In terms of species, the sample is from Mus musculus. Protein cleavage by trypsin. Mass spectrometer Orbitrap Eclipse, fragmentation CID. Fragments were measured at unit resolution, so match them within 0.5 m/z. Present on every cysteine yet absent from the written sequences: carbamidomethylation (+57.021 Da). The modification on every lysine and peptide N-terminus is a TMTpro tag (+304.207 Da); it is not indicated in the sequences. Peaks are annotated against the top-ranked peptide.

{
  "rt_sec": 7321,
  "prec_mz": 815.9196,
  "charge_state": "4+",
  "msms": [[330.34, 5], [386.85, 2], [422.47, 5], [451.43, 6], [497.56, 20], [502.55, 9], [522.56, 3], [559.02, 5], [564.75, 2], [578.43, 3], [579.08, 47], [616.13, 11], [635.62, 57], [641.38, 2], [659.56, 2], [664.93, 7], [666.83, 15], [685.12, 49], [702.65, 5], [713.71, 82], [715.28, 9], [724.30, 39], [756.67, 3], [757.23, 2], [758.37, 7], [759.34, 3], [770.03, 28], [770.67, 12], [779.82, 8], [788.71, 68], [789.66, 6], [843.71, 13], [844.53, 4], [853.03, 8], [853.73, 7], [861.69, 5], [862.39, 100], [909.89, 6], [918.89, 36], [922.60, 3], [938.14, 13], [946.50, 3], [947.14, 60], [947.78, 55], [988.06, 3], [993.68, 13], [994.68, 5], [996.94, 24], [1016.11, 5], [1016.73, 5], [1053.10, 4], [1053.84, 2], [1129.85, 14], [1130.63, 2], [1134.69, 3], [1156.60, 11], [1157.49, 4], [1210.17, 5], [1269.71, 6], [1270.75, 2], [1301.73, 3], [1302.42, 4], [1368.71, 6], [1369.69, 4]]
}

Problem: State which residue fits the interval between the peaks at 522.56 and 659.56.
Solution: The gap is 137.00, which matches histidine (H), residue mass 137.06.

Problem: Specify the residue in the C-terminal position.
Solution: Lysine [K].

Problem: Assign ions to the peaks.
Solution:
451.43  y1
522.56  y2
659.56  y3
330.34  y3++
386.85  y4++
422.47  y5++
502.55  y6++
559.02  y7++
616.13  y8++
666.83  y9++
724.30  y10++
788.71  y11++
862.39  y12++
918.89  y13++
947.14  y14++
996.94  y15++
1053.10  y16++
1134.69  y17++
922.60  b5
993.68  b6
497.56  b6++
1156.60  b7
579.08  b7++
1269.71  b8
635.62  b8++
1368.71  b9
685.12  b9++
713.71  b10++
770.03  b11++
1016.11  b15++
1129.85  b17++
1301.73  b20++
779.82  y11-H2O++
853.03  y12-H2O++
843.71  y5 or b12++
938.14  y14-H2O++ or y22-NH3+++
994.68  b6 isotope
1157.49  b7 isotope
1270.75  b8 isotope
1369.69  b9 isotope

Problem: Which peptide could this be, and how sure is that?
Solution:
  QEACEAYLVGLFEDTNLCAIHAK 99%

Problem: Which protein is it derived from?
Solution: Histone H3.1 (H3c1, P68433), residues 94 to 116; it is shared, with other genes numbering 1.

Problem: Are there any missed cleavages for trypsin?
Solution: No.

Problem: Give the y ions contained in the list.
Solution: y1, y2, y3, y4, y5, y6, y7, y8, y9, y10, y11, y12, y13, y14, y15, y16 and y17.

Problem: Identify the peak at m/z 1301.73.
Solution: The peak at m/z 1301.73 is the ion b20++, which here means the first 20 residues (QEACEAYLVGLFEDTNLCAI), charge 2+.